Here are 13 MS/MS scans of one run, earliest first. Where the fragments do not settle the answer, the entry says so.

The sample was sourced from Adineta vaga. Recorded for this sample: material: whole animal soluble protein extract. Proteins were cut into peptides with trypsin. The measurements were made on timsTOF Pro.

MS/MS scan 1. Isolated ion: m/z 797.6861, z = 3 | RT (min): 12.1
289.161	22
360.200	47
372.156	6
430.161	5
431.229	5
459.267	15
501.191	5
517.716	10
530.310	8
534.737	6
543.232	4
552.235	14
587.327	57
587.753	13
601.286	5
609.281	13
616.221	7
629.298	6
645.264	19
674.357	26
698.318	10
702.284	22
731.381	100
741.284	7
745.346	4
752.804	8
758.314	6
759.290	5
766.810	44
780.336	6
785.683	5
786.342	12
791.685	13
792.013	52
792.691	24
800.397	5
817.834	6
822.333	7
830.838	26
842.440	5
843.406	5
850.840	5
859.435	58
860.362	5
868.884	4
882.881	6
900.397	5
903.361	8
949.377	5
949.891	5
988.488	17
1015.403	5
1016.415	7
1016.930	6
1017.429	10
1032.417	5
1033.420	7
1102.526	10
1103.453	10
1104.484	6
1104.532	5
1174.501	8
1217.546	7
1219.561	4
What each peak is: 289.161 [y2], 360.200 [y3], 459.267 [y4], 530.310 [y5], 587.327 [y6], 674.357 [y7], 988.488 [y10], 1217.546 [y12], 609.281 [y12++], 1103.453 [b12], 552.235 [b12++], 1174.501 [b13], 587.753 [b13++], 702.284 [b15++], 1016.415 [b22++], 543.232 [b12-H2O++], 850.840 [b18-NH3++], 791.685 [precursor-H2O+++], 792.013 [precursor-NH3+++]
Proposed sequence: KEGGADGNTTGDANDDQASGAVANR
Assignment confidence: good, 90%
Molecular formula: C91H147N33O43

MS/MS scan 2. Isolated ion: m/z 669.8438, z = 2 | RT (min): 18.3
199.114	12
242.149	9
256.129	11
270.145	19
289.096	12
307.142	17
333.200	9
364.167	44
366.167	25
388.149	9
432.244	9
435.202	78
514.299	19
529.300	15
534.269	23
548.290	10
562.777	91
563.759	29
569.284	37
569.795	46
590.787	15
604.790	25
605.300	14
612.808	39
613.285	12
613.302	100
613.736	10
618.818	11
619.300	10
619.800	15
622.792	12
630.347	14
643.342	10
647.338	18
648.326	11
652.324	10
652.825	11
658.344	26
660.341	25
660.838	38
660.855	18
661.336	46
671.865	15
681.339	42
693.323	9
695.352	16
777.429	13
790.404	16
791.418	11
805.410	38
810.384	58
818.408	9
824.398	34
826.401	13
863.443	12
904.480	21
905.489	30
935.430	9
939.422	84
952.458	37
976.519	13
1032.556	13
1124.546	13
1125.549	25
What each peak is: 307.142 [y2], 364.167 [y3], 435.202 [y4], 534.269 [y5], 681.339 [y6], 810.384 [y7], 939.422 [y8], 1124.546 [y9], 562.777 [y9++], 613.302 [y10++], 529.300 [b4], 658.344 [b5], 805.410 [b6], 904.480 [b7], 604.790 [y10-NH3++], 630.347 [a5], 660.838 [precursor-H2O++], 661.336 [precursor-NH3++], 289.096 [AGC(cam) internal]
Proposed sequence: LTK(cam)EEFVAGC(cam)K
Assignment confidence: fair, 75%

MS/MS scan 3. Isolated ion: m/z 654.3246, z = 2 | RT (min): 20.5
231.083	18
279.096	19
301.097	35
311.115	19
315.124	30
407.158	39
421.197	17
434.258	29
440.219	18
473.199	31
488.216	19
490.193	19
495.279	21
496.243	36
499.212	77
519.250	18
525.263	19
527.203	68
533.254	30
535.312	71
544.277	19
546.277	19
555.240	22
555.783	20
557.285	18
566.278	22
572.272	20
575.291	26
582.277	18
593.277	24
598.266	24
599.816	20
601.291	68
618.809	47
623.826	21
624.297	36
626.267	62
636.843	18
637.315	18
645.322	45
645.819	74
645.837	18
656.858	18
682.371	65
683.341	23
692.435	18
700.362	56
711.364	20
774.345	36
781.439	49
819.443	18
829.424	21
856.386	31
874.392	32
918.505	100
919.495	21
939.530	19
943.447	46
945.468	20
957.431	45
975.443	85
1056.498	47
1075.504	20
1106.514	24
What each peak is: 434.258 [y4], 535.312 [y5], 682.371 [y6], 781.439 [y7], 918.505 [y8], 495.279 [y9++], 575.291 [y10++], 618.809 [y11++], 527.203 [b5], 626.267 [b6], 874.392 [b8], 975.443 [b9], 488.216 [b9++], 566.278 [y10-H2O++], 301.097 [b3-H2O], 856.386 [b8-H2O], 957.431 [b9-H2O], 1056.498 [b10-H2O], 572.272 [b11-H2O++], 499.212 [a5], 645.322 [precursor-H2O++], 645.819 [precursor-NH3++]
Proposed sequence: ASC(cam)AHVFTTVSK
Assignment confidence: firm, 99%
Molecular formula: C56H90N16O18S

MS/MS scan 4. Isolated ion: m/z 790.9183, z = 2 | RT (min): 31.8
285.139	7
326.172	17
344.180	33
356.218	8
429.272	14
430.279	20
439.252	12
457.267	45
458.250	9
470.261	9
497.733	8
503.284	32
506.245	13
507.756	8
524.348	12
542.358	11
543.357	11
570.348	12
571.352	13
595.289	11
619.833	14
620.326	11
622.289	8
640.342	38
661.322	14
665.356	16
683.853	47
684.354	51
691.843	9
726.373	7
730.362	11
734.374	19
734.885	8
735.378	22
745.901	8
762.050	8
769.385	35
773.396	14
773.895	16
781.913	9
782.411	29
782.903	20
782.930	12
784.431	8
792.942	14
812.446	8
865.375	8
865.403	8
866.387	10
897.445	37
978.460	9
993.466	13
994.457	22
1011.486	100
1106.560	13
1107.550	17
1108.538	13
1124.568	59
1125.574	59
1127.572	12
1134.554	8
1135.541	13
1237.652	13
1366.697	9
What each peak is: none made
Proposed sequence: not identified

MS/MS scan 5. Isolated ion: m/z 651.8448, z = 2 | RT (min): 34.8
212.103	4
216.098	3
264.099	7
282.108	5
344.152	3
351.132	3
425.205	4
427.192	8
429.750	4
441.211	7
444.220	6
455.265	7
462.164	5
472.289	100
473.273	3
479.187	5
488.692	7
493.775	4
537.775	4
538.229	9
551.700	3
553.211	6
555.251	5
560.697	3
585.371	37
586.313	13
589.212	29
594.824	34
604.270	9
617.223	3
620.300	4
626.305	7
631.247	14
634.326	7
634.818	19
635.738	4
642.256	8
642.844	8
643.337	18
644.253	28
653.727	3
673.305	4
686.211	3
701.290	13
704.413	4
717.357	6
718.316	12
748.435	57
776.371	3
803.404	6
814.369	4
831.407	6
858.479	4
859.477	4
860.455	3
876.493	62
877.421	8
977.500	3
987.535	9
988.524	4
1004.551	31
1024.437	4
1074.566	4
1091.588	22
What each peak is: none made
Proposed sequence: not identified

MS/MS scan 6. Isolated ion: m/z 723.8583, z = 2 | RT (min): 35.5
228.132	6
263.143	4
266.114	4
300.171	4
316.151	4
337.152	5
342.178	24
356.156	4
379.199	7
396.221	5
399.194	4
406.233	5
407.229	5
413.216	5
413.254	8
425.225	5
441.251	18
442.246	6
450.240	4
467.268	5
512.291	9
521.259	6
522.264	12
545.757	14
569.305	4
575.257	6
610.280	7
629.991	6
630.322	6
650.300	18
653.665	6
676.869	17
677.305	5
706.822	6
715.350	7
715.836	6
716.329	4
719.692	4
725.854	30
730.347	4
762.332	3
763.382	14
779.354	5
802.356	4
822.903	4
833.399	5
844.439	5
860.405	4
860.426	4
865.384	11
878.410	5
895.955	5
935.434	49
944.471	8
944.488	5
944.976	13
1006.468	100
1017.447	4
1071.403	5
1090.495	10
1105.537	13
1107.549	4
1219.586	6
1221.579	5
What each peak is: 406.233 [y4], 521.259 [y5], 650.300 [y6], 763.382 [y7], 878.410 [y8], 935.434 [y9], 1006.468 [y10], 1105.537 [y11], 1219.586 [y12], 228.132 [b2], 342.178 [b3], 441.251 [b4], 512.291 [b5], 569.305 [b6], 860.405 [y8-H2O], 413.254 [a4], 715.350 [precursor-NH3++]
Proposed sequence: LNNVAGDIES(fo)TTGK
Assignment confidence: fair, 65%
Alternatives: LNNVAGDIESTT(fo)GK (speculative, 15%); LNNVAGDIEST(fo)TGK (speculative, 5%)
Same sequence; the site is what is uncertain.

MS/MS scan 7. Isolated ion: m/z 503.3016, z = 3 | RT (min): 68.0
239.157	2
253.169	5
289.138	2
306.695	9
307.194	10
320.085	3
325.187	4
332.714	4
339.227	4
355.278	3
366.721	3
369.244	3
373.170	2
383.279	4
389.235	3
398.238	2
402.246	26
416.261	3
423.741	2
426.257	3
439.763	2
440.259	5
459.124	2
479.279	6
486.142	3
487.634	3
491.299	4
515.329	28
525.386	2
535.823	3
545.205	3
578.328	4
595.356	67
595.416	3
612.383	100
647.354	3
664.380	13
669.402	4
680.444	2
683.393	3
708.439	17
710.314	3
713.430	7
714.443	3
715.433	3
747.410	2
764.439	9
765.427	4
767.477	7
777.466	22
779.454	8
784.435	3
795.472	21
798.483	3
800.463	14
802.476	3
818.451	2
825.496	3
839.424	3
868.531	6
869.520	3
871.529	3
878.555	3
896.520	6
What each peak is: 416.261 [y3], 515.329 [y4], 612.383 [y5], 306.695 [y5++], 713.430 [y6], 800.463 [y7], 383.279 [b3], 595.356 [b5], 708.439 [b6], 795.472 [b7], 398.238 [b7++], 896.520 [b8], 253.169 [b2-NH3], 578.328 [b5-NH3], 777.466 [b7-H2O], 389.235 [b7-H2O++], 439.763 [b8-H2O++], 355.278 [a3], 680.444 [a6], 767.477 [a7]
Proposed sequence: LRLPDISTPVNIR(me)
Assignment confidence: fair, 80%

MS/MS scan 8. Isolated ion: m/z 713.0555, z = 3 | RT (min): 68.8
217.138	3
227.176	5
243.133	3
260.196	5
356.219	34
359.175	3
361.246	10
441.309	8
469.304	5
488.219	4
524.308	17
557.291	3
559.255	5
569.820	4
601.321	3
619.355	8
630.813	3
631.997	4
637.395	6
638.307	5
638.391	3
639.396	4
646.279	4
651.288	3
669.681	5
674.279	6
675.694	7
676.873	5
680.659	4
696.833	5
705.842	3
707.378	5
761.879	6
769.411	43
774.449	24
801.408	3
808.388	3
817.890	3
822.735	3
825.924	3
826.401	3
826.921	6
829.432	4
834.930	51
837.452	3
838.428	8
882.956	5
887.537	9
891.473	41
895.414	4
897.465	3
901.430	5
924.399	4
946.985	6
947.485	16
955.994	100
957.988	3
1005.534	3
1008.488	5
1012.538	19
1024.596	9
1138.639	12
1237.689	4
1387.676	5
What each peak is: 260.196 [y2], 361.246 [y3], 524.308 [y4], 637.395 [y5], 774.449 [y6], 887.537 [y7], 1024.596 [y8], 227.176 [b2], 356.219 [b3], 469.304 [b4], 769.411 [b7], 441.309 [a4]
Proposed sequence: IIEIADNDVQHIHLYTIK as its M+2 isotope
Assignment confidence: fair, 75%
Alternatives: IIEIADN(deam)DVQHIHLYTIK as its M+1 isotope (speculative, 20%)
Deamidation and a 13C precursor both add about 1 Da.

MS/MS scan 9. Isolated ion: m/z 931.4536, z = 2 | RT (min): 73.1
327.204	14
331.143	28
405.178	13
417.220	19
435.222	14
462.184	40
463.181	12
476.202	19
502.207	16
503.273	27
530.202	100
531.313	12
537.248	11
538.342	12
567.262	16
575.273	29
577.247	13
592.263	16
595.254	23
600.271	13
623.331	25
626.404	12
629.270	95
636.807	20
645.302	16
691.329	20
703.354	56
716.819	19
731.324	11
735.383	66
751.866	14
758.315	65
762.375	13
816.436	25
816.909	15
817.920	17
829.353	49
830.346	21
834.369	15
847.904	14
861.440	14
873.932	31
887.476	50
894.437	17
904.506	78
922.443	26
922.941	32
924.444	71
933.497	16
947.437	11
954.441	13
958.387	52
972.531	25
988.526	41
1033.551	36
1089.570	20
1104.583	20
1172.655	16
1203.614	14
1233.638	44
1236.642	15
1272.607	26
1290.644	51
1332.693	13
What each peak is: 623.331 [y5], 904.506 [y8], 1033.551 [y9], 1104.583 [y10], 1233.638 [y11], 1332.693 [y12], 735.383 [y13++], 816.909 [y14++], 873.932 [y15++], 530.202 [b4], 629.270 [b5], 758.315 [b6], 829.353 [b7], 958.387 [b8], 887.476 [y8-NH3], 502.207 [a4], 922.443 [precursor-H2O++], 922.941 [precursor-NH3++]
Proposed sequence: N(deam)NYHVEAEPALAFVMR
Assignment confidence: good, 85%
Alternatives: NN(deam)YHVEAEPALAFVMR (speculative, 15%)
Same sequence; the site is what is uncertain.
Molecular formula: C83H124N22O25S

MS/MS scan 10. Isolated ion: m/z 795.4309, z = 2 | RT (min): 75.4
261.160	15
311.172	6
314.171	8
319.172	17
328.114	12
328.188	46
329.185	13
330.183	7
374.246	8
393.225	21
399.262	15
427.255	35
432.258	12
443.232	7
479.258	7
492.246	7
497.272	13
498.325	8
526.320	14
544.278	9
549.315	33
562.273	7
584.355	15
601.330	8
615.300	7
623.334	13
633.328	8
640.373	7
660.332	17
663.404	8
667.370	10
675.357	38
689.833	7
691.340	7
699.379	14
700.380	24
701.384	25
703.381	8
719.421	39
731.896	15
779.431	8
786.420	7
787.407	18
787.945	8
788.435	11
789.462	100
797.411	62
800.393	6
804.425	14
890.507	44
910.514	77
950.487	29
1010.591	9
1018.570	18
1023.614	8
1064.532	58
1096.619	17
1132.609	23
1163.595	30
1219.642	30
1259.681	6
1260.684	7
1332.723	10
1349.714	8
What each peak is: none made
Proposed sequence: no reliable match

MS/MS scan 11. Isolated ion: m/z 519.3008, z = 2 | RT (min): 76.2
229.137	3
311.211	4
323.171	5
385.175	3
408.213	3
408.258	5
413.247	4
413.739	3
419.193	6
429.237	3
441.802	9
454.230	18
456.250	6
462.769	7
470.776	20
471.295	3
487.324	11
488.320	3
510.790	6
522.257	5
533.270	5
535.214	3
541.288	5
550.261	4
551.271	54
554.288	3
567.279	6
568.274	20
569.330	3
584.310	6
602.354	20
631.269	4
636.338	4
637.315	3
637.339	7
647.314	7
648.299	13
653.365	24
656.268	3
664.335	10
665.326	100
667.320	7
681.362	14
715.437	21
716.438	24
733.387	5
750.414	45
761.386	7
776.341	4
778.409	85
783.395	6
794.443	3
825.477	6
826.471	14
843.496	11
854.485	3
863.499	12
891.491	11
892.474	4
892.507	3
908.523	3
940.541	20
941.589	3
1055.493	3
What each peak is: 487.324 [y4], 602.354 [y5], 715.437 [y6], 843.496 [y7], 940.541 [y8], 470.776 [y8++], 323.171 [b3], 665.326 [b6], 778.409 [b7], 891.491 [b8], 825.477 [y7-H2O], 826.471 [y7-NH3], 413.247 [y7-H2O++], 413.739 [y7-NH3++], 533.270 [b5-H2O], 647.314 [b6-H2O], 648.299 [b6-NH3], 761.386 [b7-NH3], 750.414 [a7], 863.499 [a8], 510.790 [precursor-NH3++], 454.230 [PQLD internal], 568.274 [PQLDN internal]
Proposed sequence: PPQLDNLLK
Assignment confidence: firm, 99%
Molecular formula: C47H80N12O14

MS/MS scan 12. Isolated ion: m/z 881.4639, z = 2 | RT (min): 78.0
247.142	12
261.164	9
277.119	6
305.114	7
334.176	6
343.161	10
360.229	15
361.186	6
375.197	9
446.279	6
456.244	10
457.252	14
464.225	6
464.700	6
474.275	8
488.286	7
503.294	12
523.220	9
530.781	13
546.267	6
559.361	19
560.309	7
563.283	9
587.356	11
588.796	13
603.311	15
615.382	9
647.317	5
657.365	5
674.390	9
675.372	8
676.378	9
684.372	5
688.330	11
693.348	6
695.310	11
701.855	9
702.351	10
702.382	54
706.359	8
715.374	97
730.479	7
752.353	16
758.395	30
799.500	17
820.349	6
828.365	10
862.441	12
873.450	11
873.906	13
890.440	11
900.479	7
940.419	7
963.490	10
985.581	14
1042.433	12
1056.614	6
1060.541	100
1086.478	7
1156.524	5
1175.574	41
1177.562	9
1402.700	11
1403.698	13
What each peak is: none made
Proposed sequence: not identified

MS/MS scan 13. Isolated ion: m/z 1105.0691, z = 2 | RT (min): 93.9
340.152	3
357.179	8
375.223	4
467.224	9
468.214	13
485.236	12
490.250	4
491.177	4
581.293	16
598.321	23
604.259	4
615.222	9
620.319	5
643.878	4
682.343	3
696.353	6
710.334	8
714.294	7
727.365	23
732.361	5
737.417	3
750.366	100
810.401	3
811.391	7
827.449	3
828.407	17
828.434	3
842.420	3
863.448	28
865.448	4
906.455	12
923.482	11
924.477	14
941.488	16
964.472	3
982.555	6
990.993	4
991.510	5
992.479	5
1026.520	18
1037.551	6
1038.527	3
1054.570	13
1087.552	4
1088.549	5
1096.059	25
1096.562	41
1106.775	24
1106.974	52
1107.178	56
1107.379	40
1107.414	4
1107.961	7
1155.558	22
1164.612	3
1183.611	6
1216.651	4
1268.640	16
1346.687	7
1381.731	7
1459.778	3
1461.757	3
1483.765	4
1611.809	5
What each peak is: none made
Proposed sequence: unassigned